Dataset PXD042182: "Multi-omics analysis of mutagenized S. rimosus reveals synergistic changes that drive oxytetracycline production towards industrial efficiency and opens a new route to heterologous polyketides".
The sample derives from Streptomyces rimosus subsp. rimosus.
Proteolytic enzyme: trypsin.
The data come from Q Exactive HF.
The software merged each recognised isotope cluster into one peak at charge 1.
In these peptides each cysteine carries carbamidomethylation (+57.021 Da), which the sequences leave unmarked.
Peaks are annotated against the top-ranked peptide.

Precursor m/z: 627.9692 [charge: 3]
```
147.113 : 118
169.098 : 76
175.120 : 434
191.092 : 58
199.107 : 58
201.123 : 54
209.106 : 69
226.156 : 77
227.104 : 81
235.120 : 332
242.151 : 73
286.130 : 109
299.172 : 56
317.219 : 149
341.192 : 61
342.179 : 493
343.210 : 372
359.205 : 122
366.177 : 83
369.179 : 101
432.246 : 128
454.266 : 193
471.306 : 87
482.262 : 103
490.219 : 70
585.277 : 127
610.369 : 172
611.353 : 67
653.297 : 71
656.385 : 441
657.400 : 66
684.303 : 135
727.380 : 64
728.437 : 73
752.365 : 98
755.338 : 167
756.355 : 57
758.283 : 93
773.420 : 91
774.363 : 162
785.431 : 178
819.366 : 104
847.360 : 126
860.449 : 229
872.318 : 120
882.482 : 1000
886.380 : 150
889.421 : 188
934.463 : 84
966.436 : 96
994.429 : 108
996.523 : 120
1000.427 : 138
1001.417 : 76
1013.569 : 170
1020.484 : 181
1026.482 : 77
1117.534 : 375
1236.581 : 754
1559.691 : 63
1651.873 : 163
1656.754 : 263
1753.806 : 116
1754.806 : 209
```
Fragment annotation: {"y(1)": 175.120, "y(3)": 343.210, "y(4)": 471.306, "y(6)": 656.385, "y(7)": 785.431, "y(8)": 882.482, "y(9)": 996.523, "y(14)": 1559.691, "y(15)": 1656.754, "y(16)": 1753.806, "y(16)^3": 585.277, "b(2)": 226.156, "b(6)": 684.303, "b(7)": 755.338, "b(8)": 886.380, "b(9)": 1000.427, "y(16) iso1": 1754.806}
Shortlist:
#1 KPPMDDAMNPEGQKPAR - 0.99
PTMs: none
Chemical formula: C78H128N24O26S2
Theoretical neutral mass: 1880.8873 Da
Precursor error: -0.8 ppm
Bond coverage: 12 of 16
Source protein: LexA repressor (lexA2, A0ABY3YYS8)
Protein's organism: Streptomyces rimosus
Measured neutral mass: 1880.886 Da